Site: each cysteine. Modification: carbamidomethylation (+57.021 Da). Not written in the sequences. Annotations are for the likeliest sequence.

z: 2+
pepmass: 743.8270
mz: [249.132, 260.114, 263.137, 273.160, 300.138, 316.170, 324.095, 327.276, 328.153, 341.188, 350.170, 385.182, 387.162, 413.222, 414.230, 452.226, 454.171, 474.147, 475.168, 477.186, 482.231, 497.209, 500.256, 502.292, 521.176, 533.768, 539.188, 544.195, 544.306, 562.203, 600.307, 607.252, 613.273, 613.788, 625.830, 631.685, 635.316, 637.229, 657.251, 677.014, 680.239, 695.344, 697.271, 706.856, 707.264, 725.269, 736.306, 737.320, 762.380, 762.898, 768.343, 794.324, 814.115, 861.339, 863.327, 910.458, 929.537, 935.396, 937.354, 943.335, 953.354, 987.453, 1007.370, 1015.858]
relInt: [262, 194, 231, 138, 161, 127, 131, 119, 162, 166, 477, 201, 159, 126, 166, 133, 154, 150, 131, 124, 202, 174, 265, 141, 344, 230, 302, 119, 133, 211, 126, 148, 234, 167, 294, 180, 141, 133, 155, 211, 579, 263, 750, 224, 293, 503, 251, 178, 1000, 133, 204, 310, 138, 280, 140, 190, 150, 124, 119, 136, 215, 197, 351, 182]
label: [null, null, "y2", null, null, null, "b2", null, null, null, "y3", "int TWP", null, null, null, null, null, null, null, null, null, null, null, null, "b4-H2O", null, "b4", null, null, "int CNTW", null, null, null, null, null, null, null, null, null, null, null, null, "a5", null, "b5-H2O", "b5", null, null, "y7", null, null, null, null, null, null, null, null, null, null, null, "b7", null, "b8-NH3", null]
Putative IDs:
1. YCNTWPMAISML (leaning)

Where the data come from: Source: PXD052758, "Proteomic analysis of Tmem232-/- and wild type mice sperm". Species sampled: Mus musculus. Sample details: material: sperm from caudal epididymis; time: 8 weeks old; multiplexed genotypes: Tmem232 knockout and wild type. Proteolysis was carried out with trypsin. What were the spectra measured on? timsTOF Pro. Where isotope peaks gave a fragment's charge, it was converted to its singly charged m/z.